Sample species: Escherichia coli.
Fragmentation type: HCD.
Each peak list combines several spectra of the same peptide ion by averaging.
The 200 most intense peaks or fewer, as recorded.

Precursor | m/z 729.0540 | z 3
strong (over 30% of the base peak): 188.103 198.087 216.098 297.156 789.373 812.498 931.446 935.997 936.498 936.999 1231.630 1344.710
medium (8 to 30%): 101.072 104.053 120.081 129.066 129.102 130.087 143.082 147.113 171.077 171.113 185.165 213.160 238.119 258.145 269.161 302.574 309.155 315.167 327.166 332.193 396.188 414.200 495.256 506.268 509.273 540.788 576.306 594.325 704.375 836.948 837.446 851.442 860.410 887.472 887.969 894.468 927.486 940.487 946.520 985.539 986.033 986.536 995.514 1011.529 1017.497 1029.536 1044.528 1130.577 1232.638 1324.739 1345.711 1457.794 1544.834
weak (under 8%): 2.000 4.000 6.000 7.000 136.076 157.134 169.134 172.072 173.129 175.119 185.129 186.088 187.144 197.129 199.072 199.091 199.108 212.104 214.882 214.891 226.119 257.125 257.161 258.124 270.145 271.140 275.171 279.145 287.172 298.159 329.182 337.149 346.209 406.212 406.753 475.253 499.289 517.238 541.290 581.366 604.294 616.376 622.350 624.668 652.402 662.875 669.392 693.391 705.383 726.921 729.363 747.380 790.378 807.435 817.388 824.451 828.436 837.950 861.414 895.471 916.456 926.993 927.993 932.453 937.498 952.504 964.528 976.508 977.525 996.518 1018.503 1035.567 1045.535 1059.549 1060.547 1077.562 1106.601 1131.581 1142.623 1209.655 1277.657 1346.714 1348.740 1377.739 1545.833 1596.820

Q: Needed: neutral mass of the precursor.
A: Result 2184.140 Da; calc: (m/z − 1.00728) × 3.

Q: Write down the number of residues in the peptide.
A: 20 amino acid residues.

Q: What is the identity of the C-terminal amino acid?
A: Lysine, symbol K.

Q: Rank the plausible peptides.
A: NTVPTQSILTITSNVVYGQK + a sodium ion in place of a proton (+21.982 Da) (site open), 99%

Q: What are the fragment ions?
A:
101.072: imm. Q
136.076: imm. Y
169.134: internal VP-CO
171.113: internal PT-CO
186.088: internal GQ
188.103: a(2)
197.129: internal VP
198.087: b(2)-H2O
199.072: b(2)-NH3
199.091: b(2)-H2O isotope
199.108: internal PT
216.098: b(2)
279.145: y(2)-H2O
287.172: a(3)
297.156: y(2)
298.159: y(2) isotope
309.155: internal PTQ-H2O
315.167: b(3)
327.166: internal PTQ
329.182: internal QSI
337.149: y(3)-NH3
414.200: internal PTQS
495.256: b(5)-H2O
517.238: y(4)
828.436: y(15)-NH3++
836.948: y(15)++
837.446: y(15)++ isotope
837.950: y(15)++ 2nd isotope
887.472: y(16)++
887.969: y(16)++ isotope
916.456: y(8)
926.993: y(17)-H2O++
927.486: y(17)-NH3++
927.993: y(17)-NH3++ isotope
935.997: y(17)++
936.498: y(17)++ isotope
936.999: y(17)++ 2nd isotope
937.498: y(17)++ 3rd isotope
985.539: y(18)++
986.033: y(18)++ isotope
986.536: y(18)++ 2nd isotope
1017.497: y(9)
1018.503: y(9) isotope
1130.577: y(10)
1131.581: y(10) isotope
1231.630: y(11)
1232.638: y(11) isotope
1344.710: y(12)
1345.711: y(12) isotope
1346.714: y(12) 2nd isotope
1457.794: y(13)
1544.834: y(14)
1545.833: y(14) isotope